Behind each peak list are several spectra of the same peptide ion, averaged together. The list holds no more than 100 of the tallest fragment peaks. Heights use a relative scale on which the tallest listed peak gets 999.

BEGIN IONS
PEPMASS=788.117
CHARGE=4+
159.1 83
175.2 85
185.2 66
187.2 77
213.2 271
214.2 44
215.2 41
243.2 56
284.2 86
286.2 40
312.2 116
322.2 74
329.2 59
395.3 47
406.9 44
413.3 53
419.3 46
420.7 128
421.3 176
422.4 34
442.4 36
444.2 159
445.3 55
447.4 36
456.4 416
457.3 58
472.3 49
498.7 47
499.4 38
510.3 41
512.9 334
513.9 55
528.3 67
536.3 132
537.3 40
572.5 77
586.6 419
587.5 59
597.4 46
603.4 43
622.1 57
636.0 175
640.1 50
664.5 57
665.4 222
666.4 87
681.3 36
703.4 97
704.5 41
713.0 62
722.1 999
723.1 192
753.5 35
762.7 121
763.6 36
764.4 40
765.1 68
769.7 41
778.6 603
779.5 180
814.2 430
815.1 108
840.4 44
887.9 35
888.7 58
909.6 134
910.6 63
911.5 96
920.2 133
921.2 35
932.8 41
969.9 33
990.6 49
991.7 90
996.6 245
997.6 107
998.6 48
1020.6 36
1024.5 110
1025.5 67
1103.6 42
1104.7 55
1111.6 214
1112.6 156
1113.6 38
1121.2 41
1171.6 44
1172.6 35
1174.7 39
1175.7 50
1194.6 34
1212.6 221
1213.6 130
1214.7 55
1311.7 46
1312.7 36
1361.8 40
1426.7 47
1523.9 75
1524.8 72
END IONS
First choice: RGDN(+0.98)GSDHAIFVGDLAPDVTDSMLEDVFR
Probability correct: 99%
Formula: C134H205N37O49S
Matched intensity: 68%
Bonds covered: 21 of 28
Fragment matches: 175.2 is y1 | 312.2 is b3-NH3 | 322.2 is y2 | 329.2 is b3 | 420.7 is b8^2+ | 421.3 is y3 | 422.4 is y3 iso1 | 444.2 is b4 | 445.3 is b4 iso1 | 456.4 is b9^2+ | 512.9 is b10^2+ | 536.3 is y4 | 537.3 is y4 iso1 | 586.6 is b11^2+ | 636.0 is b12^2+ | 665.4 is y5 | 666.4 is y5 iso1 | 703.4 is b7 | 704.5 is b7 iso1 | 722.1 is b14^2+ | 762.7 is y13^2+ | 778.6 is b15^2+ or y6 | 814.2 is b16^2+ | 840.4 is b8 | 909.6 is y7 | 910.6 is y7 iso1 | 911.5 is b9 | 920.2 is b18^2+ | 996.6 is y8 | 997.6 is y8 iso1 | 1024.5 is b10 | 1025.5 is b10 iso1 | 1111.6 is y9 | 1112.6 is y9 iso1 | 1121.2 is b22^2+ | 1171.6 is b11 | 1172.6 is b11 iso1 | 1194.6 is y10-H2O | 1212.6 is y10 | 1213.6 is y10 iso1 | 1311.7 is y11 | 1312.7 is y11 iso1 | 1426.7 is y12 | 1523.9 is y13 | 1524.8 is y13 iso1

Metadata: The specimen is from Zea mays. Precursor fragmentation: HCD. Low-resolution MS/MS; allow 0.5 m/z on fragment masses.